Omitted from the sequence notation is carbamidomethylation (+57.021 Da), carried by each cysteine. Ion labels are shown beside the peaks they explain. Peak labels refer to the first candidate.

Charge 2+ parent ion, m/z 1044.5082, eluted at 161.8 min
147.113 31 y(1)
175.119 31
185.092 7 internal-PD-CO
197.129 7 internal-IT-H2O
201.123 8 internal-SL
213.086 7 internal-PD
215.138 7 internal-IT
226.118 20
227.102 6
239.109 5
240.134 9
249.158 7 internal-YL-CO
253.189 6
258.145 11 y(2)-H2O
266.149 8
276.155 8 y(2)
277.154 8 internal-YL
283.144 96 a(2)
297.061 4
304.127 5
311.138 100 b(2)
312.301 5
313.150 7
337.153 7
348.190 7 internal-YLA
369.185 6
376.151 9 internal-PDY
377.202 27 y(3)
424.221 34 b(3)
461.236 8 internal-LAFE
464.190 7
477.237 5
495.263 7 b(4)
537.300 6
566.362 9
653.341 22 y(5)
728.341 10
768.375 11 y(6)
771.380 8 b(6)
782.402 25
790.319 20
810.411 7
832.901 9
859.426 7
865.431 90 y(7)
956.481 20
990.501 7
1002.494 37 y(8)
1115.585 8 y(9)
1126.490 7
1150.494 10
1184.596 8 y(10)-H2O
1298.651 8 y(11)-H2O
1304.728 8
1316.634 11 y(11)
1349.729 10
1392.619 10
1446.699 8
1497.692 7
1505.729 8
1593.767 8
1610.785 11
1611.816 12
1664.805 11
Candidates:
#1 FYLAFENSLHPDYITEK as its M+1 isotope 0.60
#2 FYLAFEN[Deamidated]SLHPDYITEK 0.30
Deamidation and a 13C precursor both add about 1 Da.

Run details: The specimen is from Homo sapiens. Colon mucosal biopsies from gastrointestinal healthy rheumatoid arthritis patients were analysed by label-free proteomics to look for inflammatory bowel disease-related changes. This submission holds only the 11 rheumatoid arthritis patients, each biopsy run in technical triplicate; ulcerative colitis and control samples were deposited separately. Sample details: material: colon mucosa biopsy; clinical group: rheumatoid arthritis, gastrointestinal healthy; method: label-free LC-MS/MS, Q Exactive Plus, positive DDA. The peptides result from digestion with trypsin. Frag. method: HCD.